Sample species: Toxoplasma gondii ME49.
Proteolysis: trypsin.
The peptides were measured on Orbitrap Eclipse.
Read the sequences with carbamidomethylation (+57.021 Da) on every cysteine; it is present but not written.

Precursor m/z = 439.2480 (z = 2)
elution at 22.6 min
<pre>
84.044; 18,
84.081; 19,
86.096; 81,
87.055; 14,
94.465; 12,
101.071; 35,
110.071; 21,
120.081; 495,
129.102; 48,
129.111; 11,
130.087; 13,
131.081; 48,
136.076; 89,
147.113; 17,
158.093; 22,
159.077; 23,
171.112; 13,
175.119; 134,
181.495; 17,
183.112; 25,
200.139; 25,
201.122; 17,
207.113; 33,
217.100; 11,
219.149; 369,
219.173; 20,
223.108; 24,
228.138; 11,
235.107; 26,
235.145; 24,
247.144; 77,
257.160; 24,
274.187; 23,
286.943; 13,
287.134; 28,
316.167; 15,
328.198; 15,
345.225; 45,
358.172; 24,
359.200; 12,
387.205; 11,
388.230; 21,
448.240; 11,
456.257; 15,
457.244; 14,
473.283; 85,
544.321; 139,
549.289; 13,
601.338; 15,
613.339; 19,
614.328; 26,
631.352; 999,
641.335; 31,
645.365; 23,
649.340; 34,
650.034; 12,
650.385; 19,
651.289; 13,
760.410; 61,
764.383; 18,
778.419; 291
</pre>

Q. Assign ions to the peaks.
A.
631.352  y6
120.081  F immonium
219.149  a2
778.419  y7
544.321  y5
175.119  y1
473.283  y4
247.144  b2
760.410  y7-H2O
131.081  int. SA-CO
345.225  y3
101.071  Q immonium
207.113  int. FS-CO
287.134  int. SAQ
614.328  y6-NH3
235.107  int. FS
358.172  int. SAQA
257.160  y2-NH3
274.187  y2
159.077  int. SA
158.093  y1-NH3
613.339  y6-H2O
84.044  Q-NH3 immonium
316.167  b3-H2O
456.257  y4-NH3
328.198  y3-NH3
171.112  int. AV
217.100  int. FS-H2O
387.205  b4-H2O

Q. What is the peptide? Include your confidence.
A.
1. VFSAQAVR, probability 99%

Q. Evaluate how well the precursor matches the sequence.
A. The error is -0.3 ppm, given a calculated m/z of 439.2482.